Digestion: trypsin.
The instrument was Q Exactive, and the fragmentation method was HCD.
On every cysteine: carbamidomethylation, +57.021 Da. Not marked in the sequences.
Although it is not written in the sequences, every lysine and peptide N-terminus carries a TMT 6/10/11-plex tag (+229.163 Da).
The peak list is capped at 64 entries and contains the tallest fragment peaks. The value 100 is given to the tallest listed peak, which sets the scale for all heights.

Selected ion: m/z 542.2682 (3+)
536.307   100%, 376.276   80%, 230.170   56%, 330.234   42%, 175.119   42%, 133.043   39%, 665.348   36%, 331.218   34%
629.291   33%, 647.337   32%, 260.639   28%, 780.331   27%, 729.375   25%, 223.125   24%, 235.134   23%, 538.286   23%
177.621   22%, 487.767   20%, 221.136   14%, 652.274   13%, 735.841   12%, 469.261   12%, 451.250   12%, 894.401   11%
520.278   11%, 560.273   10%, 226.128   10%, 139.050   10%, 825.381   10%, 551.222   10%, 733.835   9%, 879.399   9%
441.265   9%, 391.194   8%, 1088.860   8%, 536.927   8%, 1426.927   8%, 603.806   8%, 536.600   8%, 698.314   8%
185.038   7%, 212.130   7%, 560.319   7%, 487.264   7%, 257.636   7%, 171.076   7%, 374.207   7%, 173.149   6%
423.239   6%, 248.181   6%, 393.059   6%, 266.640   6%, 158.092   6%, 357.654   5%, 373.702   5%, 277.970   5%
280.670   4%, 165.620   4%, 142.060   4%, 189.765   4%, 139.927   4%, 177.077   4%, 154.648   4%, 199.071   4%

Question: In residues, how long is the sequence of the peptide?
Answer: Residues: 12.

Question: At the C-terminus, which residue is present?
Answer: R, arginine.

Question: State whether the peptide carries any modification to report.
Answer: No, none to report.

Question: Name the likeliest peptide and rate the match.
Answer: {"SSRGEVQTCSER": "confident"}

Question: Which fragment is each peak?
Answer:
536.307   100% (?), 376.276   80% (?), 230.170   56% (tag ion), 330.234   42% (?), 175.119   42% (y1), 133.043   39% (immonium C(cam)), 665.348   36% (?), 331.218   34% (?)
629.291   33% (?), 647.337   32% (?), 260.639   28% (?), 780.331   27% (y6), 729.375   25% (b5-NH3), 223.125   24% (?), 235.134   23% (?), 538.286   23% (?)
177.621   22% (?), 487.767   20% (?), 221.136   14% (?), 652.274   13% (y5), 735.841   12% (?), 469.261   12% (?), 451.250   12% (?), 894.401   11% (?)
520.278   11% (?), 560.273   10% (?), 226.128   10% (?), 139.050   10% (?), 825.381   10% (?), 551.222   10% (y4), 733.835   9% (?), 879.399   9% (y7)
441.265   9% (?), 391.194   8% (y3), 1088.860   8% (?), 536.927   8% (?), 1426.927   8% (?), 603.806   8% (?), 536.600   8% (parent-NH3^3+), 698.314   8% (?)
185.038   7% (?), 212.130   7% (?), 560.319   7% (?), 487.264   7% (b7^2+), 257.636   7% (?), 171.076   7% (?), 374.207   7% (?), 173.149   6% (?)
423.239   6% (b6^2+), 248.181   6% (?), 393.059   6% (?), 266.640   6% (?), 158.092   6% (y1-NH3), 357.654   5% (?), 373.702   5% (b5^2+), 277.970   5% (?)
280.670   4% (b3^2+), 165.620   4% (?), 142.060   4% (?), 189.765   4% (?), 139.927   4% (?), 177.077   4% (?), 154.648   4% (?), 199.071   4% (?)